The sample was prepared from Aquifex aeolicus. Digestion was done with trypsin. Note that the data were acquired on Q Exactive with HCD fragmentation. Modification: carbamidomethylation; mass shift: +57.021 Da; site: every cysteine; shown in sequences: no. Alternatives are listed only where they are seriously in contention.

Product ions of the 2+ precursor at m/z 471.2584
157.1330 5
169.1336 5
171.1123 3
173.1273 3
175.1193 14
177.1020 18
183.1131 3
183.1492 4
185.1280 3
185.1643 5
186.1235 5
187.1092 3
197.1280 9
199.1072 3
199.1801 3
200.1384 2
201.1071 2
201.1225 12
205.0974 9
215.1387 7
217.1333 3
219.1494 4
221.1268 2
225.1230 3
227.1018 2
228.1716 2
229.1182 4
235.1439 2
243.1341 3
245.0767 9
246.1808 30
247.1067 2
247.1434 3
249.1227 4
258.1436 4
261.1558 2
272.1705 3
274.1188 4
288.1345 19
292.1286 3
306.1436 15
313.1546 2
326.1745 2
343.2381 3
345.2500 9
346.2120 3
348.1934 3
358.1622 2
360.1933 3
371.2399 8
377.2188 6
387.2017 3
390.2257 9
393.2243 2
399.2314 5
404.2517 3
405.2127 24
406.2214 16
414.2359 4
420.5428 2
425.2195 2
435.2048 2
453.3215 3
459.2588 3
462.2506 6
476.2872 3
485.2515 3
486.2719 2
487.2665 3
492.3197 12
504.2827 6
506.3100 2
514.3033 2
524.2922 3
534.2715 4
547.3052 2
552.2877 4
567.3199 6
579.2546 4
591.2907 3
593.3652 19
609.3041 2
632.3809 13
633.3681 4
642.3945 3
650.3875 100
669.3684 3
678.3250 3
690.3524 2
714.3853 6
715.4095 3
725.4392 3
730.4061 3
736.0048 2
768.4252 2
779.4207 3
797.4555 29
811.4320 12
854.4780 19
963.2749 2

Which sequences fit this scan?
SGFGTFVVK (prob. 0.99)

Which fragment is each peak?
177.10 -> GF-CO internal; 205.10 -> GF internal; 219.15 -> FV-CO internal; 221.13 -> TF-CO internal; 228.17 -> y2-H2O; 246.18 -> y2; 247.14 -> FV internal; 249.12 -> TF internal; 274.12 -> b3-H2O; 288.13 -> FGT-H2O internal; 292.13 -> b3; 306.14 -> FGT internal; 345.25 -> y3; 346.21 -> FVV internal; 348.19 -> TFV internal; 390.23 -> y7-H2O 2+; 399.23 -> y7 2+; 405.21 -> GTFV internal; 462.25 -> precursor-H2O 2+; 492.32 -> y4; 579.25 -> b6-H2O; 593.37 -> y5; 632.38 -> y6-H2O; 650.39 -> y6; 678.33 -> b7-H2O; 797.46 -> y7; 854.48 -> y8

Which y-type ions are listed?
y2, y3, y4, y5, y6, y7 and y8.

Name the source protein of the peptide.
DNA-binding protein HU (hup, O67461), residues 51 to 59.

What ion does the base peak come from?
It is y6 at m/z 650.3875: the last 6 residues (GTFVVK), charge 1+.